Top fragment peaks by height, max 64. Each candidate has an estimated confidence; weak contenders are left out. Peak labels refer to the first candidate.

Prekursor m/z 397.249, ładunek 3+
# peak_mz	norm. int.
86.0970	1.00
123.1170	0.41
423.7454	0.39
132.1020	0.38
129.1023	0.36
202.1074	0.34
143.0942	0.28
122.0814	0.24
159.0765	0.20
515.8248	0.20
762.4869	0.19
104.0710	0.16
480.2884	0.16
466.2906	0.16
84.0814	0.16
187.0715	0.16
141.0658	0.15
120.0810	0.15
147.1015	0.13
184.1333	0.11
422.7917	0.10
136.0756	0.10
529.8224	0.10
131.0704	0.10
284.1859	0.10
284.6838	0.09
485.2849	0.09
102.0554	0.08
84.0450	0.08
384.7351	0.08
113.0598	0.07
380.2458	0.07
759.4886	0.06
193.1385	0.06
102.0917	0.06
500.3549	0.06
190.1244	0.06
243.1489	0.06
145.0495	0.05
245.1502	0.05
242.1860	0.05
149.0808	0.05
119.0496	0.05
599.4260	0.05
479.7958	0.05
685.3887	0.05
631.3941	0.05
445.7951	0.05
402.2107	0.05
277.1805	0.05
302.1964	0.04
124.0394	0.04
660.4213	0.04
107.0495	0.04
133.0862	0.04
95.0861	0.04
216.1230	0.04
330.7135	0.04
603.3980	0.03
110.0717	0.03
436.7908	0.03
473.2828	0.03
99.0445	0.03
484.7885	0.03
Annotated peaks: {"84.0450": "E-H2O immonium", "84.0814": "K-NH3 immonium", "86.0970": "L/I immonium", "102.0554": "E immonium", "132.1020": "y1+", "136.0756": "Y immonium", "159.0765": "a2+", "187.0715": "b2+", "423.7454": "b7++", "445.7951": "y7++", "480.2884": "b8++", "500.3549": "y4+", "529.8224": "b9++", "599.4260": "y5+", "762.4869": "y6+"}
Top candidate: GELKYVRIVL, 99%
Elemental formula: C56H96N14O14
Matched intensity: 40%
Cleavages seen: 8 of 9
From protein: RNA-binding protein 28 (RBM28, Q9NW13)
Residues: 359-368
Taxon: Homo sapiens
Measured neutral mass: 1188.725 Da

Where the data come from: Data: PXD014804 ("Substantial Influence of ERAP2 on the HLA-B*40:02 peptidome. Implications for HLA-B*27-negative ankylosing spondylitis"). The sample is from Homo sapiens. The study asks how the aminopeptidase ERAP2 shapes the peptide repertoire presented by HLA-B*40:02, an MHC class I allele linked to ankylosing spondylitis. HLA-B*40:02-bound peptides from wild-type and CRISPR ERAP2-knockout C1R-B*40:02 transfectant cells were compared by label-free quantitative LC-MS/MS, with three independent preparations per cell line. Conditions of this sample: strain: HMy2.C1R transfected with HLA-B*40:02; material: B lymphoblastoid cells; extract: HLA class I-bound peptides (W6/32 immunoaffinity, acid elution). The peptides were analyzed without enzymatic digestion. Fragment spectra were generated by HCD and measured on Q Exactive.